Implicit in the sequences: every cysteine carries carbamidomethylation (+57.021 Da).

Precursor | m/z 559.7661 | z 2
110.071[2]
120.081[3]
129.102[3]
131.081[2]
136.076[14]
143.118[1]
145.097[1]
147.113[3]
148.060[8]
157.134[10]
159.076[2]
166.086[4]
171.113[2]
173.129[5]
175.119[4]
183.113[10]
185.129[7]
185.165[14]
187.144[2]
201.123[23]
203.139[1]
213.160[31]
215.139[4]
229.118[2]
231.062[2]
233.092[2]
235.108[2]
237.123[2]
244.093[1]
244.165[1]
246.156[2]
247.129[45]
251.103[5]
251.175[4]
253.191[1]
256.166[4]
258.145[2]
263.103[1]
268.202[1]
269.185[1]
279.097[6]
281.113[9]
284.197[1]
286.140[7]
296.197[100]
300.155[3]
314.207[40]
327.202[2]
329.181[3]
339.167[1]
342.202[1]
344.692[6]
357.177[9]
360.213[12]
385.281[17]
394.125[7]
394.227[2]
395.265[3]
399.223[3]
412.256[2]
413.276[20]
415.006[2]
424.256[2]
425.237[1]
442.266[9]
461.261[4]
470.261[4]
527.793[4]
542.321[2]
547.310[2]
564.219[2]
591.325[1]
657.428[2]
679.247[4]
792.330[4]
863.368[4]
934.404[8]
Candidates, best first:
- AIAALDCNDR - highly likely
Modifications: only the fixed ones
Cleavages seen: 6 of 9
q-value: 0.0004
Residues the ladder does not order: A1-I2, C7-D9
Peak labels:
| m/z | ion |
|---|---|
| 157.134 | a2 |
| 175.119 | y1 |
| 185.129 | b2 |
| 256.166 | b3 |
| 327.202 | b4 |
| 564.219 | y4 |
| 679.247 | y5 |
| 792.330 | y6 |
| 863.368 | y7 |
| 934.404 | y8 |

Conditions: Digest: trypsin. Mass spectrometer: Orbitrap Exploris 480. Fragmentation method: HCD.